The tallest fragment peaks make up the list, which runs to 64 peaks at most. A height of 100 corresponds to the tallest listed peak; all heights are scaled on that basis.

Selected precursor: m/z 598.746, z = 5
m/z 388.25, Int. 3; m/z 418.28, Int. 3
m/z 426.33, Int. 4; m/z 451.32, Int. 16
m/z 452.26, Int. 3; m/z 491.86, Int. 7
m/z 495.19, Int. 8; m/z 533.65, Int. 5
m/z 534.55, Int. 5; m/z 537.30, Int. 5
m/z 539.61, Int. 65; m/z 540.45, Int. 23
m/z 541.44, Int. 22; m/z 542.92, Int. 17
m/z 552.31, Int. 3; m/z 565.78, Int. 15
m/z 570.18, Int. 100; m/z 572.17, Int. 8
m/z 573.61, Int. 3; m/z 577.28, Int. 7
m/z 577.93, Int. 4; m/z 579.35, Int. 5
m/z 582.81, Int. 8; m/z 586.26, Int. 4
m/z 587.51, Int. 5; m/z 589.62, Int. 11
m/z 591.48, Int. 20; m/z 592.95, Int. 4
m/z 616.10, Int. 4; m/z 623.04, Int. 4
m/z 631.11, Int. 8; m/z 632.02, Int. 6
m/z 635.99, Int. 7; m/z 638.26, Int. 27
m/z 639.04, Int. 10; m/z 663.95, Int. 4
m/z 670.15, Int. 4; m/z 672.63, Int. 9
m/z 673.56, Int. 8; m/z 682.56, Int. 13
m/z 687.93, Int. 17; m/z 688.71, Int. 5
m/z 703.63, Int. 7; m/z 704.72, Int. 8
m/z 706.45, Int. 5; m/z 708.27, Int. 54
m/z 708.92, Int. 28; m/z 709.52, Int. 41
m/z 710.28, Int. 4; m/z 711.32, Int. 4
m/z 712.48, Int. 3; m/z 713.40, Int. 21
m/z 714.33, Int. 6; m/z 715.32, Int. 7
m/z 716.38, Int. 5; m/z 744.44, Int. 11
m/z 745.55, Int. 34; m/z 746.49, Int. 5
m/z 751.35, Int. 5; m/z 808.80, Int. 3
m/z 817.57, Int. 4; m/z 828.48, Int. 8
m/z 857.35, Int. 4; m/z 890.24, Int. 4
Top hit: (tmtpro)-IVK(tmtpro)EPTSHDNK(tmtpro)DIC(mmts)K(tmtpro) (prob. 99%)
Molecular formula: C106[13C]28H225N25[15N]8O37S2
Share of listed intensity explained: 28%
Source protein: E3 SUMO-protein ligase RanBP2 (RANBP2, P49792)
Location: 1322-1336
Taxon: Homo sapiens
Fragment ions: 418.28: b1, 451.32: y1, 452.26: y1 isotope, 539.61: b9+++, 572.17: y9+++, 638.26: y11+++, 682.56: b7++, 687.93: y6++, 713.40: y3, 714.33: y3 isotope, 745.55: y7++, 828.48: y4

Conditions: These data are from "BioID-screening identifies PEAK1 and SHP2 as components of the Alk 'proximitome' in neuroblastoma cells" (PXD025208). The material is from Homo sapiens. Conditions of this sample: strain: neuroblastoma cell line expressing inducible ALK-BirA*; material: cells; extract: streptavidin pull-down of biotinylated proteins. Proteolysis was carried out with trypsin. MS2 spectra: CID, acquired on Orbitrap Fusion Lumos. Low-resolution MS/MS; allow 0.5 m/z on fragment masses.